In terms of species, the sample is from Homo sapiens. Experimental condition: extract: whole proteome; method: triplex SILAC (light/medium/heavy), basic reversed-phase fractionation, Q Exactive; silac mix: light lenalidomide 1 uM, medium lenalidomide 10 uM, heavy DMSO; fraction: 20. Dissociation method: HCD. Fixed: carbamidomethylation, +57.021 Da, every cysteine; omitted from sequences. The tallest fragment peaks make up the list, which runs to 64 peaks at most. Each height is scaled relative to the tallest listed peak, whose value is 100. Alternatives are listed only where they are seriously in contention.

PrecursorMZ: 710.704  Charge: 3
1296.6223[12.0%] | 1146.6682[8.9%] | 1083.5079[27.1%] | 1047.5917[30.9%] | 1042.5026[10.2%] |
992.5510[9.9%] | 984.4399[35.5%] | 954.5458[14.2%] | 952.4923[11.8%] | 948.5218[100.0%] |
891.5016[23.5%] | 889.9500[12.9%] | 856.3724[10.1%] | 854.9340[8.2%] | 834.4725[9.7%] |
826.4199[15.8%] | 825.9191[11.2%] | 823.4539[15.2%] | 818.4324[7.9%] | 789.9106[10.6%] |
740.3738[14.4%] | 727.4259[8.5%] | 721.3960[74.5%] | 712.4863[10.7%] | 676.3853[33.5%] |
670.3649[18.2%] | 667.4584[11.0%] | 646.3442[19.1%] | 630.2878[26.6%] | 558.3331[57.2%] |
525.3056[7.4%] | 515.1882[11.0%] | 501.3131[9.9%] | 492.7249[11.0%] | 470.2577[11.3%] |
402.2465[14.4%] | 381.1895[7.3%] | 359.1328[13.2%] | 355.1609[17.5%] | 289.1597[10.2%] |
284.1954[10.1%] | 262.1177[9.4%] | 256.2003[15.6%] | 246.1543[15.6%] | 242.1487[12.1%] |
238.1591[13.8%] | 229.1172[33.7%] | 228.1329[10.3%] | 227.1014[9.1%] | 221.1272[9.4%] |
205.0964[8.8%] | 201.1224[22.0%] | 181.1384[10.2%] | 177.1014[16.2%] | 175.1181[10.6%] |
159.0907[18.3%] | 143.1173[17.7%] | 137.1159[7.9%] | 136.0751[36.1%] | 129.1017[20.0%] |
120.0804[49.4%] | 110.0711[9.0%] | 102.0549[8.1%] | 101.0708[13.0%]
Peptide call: VEIQCPEQVVGGIYGVLNR, probability 99%
PTMs: only the fixed ones
Monoisotopic mass: 2129.0939 Da
Explained intensity: 55%
Taxon: Homo sapiens
Measured neutral mass: 2129.090 Da
What each peak is: 101.0708 (imm Q), 102.0549 (imm E), 136.0751 (imm Y), 175.1181 (y1), 201.1224 (a2), 227.1014 (int PE), 228.1329 (int QV), 229.1172 (b2), 242.1487 (int IQ), 289.1597 (y2), 355.1609 (int PEQ), 402.2465 (y3), 470.2577 (b4), 501.3131 (y4), 515.1882 (int QCPE), 558.3331 (y5), 630.2878 (b5), 721.3960 (y6), 834.4725 (y7), 891.5016 (y8), 948.5218 (y9), 984.4399 (b8), 1047.5917 (y10), 1083.5079 (b9), 1146.6682 (y11), 1296.6223 (b12)